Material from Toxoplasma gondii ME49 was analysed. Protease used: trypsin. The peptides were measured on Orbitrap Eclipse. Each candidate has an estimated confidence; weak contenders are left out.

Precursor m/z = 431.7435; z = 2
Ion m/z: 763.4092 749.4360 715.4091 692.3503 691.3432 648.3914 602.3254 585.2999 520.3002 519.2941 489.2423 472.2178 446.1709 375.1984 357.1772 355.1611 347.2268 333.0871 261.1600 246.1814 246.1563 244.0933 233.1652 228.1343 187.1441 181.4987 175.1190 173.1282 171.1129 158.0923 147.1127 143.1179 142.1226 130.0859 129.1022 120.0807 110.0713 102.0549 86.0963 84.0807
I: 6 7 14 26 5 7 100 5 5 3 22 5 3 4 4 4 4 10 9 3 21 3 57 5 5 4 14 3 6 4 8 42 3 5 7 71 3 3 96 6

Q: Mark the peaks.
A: 86.0963 -> imm. L/I | 102.0549 -> imm. E | 120.0807 -> imm. F | 158.0923 -> y1-NH3 | 175.1190 -> y1 | 228.1343 -> internal LN | 233.1652 -> a2 | 244.0933 -> internal NE | 246.1563 -> y2 | 261.1600 -> b2 | 357.1772 -> internal LNE | 375.1984 -> y3 | 472.2178 -> y4-NH3 | 489.2423 -> y4 | 585.2999 -> y5-NH3 | 602.3254 -> y5 | 715.4091 -> y6

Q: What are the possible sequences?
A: FILNEAR
Conf.: 0.99

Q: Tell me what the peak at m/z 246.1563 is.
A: m/z 246.1563 is labelled y2, which refers to the last 2 residues (AR), charge 1+.

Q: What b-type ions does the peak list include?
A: b2.

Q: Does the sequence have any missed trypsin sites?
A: Count: 0.